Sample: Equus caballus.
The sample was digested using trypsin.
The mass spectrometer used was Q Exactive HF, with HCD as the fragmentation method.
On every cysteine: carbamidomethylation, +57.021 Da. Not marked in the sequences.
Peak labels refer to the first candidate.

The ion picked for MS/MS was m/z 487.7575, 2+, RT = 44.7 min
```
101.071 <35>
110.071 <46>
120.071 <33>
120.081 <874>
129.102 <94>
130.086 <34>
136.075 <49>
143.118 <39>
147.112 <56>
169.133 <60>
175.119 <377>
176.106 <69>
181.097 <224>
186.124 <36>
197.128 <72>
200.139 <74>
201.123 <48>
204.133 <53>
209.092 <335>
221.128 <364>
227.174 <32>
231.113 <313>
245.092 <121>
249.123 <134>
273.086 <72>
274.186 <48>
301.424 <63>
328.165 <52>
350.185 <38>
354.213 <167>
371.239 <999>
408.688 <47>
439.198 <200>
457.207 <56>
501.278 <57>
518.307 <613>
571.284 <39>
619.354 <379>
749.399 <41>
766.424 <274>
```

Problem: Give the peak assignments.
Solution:
y3+: 371.239
Imm-F: 120.081
y4+: 518.307
y5+: 619.354
y1+: 175.119
FT-CO internal: 221.128
b2+: 209.092
FT-H2O internal: 231.113
y6+: 766.424
a2+: 181.097
b4-H2O+: 439.198
y3-NH3+: 354.213
FT internal: 249.123
PV internal: 197.128
PV-CO internal: 169.133
y4-NH3+: 501.278
b4+: 457.207
a3+: 328.165
y2+: 274.186
y6-NH3+: 749.399
Imm-Q: 101.071

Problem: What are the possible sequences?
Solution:
#1 [Gln->pyro-Glu]-QPFTFPVR: very strong

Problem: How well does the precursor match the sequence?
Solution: That is an error of -1.7 ppm, since the calculated m/z is 487.7584.

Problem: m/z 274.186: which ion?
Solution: Identity of m/z 274.186: y2+ - the last 2 residues (VR), charge 1+.